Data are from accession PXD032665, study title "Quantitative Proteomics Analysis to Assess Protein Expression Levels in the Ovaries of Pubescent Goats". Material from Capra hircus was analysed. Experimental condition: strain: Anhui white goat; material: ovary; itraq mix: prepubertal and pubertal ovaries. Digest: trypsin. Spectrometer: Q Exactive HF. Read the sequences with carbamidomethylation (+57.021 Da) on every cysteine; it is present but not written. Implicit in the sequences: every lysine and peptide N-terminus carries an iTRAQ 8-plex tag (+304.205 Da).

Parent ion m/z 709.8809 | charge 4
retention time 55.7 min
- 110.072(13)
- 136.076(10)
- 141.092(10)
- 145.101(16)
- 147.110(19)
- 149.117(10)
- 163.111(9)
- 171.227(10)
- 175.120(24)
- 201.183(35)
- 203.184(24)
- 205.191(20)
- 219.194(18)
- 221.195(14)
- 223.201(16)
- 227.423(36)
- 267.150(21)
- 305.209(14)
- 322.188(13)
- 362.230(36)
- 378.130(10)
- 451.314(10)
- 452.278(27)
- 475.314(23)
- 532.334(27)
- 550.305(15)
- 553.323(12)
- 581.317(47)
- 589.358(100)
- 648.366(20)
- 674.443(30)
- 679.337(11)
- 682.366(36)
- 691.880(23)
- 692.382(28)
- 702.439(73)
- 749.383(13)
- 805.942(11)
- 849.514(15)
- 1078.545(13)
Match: GIGGIFFDDLDSPSKEEVFR
Estimated confidence: secure
PTMs: only the fixed ones | Mass error: +1.4 ppm | Share of listed intensity explained: 53% | Bond coverage: 14 of 19 | Neutral mass: 2835.494 Da
Fragment matches:
ion	m/z
y1	175.120
y2	322.188
y4	550.305
y5	679.337
y8++	648.366
y9++	691.880
y10++	749.383
y11++	805.942
b1	362.230
b2	475.314
b3	532.334
b4	589.358
b5	702.439
b6	849.514
a5	674.443
internal FDD	378.130
tag ion	305.209
y9++ M+1	692.382